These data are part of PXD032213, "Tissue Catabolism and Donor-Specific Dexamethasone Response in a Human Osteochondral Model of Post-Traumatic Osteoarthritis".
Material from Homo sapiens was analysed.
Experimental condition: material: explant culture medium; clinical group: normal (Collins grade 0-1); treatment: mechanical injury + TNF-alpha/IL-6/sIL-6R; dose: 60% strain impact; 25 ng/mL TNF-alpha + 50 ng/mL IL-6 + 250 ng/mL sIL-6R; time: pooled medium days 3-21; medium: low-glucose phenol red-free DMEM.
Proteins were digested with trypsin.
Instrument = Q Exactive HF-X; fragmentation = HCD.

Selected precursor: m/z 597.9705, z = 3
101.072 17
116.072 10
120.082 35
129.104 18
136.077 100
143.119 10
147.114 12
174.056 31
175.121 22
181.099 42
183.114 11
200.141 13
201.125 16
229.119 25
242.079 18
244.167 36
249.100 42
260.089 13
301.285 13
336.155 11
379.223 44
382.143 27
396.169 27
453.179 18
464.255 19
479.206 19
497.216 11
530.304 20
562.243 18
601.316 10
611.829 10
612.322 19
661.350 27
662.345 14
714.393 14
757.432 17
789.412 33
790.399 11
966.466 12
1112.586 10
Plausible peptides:
#1 YW(+31.99)AVQGQNVLHGYPK (prob. 0.90)
Modified residues: dioxidation on W2 | Molecular formula: C83H118N22O23 | Calculated mass: 1790.8740 Da | Backbone bonds with an ion: 8 of 14 | Protein match: Interstitial collagenase (MMP1, P03956) | Residues: 348-362 | Residues whose order the peaks leave open: Y1-W2, V4-Q5, G6-V9, G12-Y13
Identified fragments: 147.114 -> y1, 244.167 -> y2, 464.255 -> y4, 601.316 -> y5, 714.393 -> y6, 1112.586 -> y10, 382.143 -> b2, 453.179 -> b3, 129.104 -> y1-H2O, 612.322 -> y11-NH3 2+, 101.072 -> imm(Q), 136.077 -> imm(Y)